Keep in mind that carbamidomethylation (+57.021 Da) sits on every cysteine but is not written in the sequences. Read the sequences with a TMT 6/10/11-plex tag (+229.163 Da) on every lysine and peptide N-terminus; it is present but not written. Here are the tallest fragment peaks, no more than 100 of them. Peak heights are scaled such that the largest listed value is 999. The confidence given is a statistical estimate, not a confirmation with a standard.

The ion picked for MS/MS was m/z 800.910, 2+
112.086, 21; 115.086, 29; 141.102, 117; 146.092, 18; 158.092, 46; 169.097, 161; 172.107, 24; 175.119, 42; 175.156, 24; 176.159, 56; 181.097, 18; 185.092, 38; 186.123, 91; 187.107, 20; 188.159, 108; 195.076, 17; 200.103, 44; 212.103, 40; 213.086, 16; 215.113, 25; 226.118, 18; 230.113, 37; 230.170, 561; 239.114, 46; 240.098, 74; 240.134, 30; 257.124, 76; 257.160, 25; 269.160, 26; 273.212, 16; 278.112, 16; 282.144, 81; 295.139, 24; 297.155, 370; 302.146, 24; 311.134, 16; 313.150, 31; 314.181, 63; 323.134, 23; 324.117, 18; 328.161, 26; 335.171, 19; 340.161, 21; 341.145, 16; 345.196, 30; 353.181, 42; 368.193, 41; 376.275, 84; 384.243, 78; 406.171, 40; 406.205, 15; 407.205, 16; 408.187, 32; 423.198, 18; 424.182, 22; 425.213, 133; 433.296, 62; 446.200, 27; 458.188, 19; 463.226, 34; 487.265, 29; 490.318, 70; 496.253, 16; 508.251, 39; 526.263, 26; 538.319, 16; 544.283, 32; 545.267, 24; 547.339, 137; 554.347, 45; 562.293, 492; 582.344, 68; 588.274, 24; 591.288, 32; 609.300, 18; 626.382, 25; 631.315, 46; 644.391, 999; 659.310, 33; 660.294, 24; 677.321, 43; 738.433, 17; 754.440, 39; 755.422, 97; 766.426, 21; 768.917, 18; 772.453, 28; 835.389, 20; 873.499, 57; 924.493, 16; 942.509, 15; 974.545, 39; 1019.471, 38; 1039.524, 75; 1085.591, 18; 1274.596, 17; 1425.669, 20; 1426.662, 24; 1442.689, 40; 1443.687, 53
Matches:
  PGPTPSGTN(deam)VGSSGR: secure, 99%
Modified residues: deamidation on N9
Formula: C63[13C]4H110N19[15N]O25
Matched intensity: 30%
Backbone bonds with an ion: 9 of 14
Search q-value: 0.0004
Peak labels: 230.17 tag ion, 562.29 y6, 384.24 b2, 1039.52 b9, 582.34 b4, 158.09 y1-NH3, 554.35 a4, 677.32 y7, 175.12 y1, 1019.47 y11, 463.23 y5, 659.31 y7-H2O, 544.28 y6-H2O, 446.20 y5-NH3, 215.11 y2-NH3, 660.29 y7-NH3, 302.15 y3-NH3, 545.27 y6-NH3, 766.43 b6, 112.09 imm. R-NH3, 835.39 y9, 738.43 a6, 1274.60 y14, 924.49 b8, 406.21 y4

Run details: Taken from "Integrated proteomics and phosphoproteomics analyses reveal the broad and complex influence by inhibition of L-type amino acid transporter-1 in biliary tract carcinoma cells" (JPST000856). Organism: Homo sapiens. Sample details: strain: KKU-213; material: biliary tract cancer cells; extract: whole proteome. Proteins were digested with trypsin. Run on Q Exactive.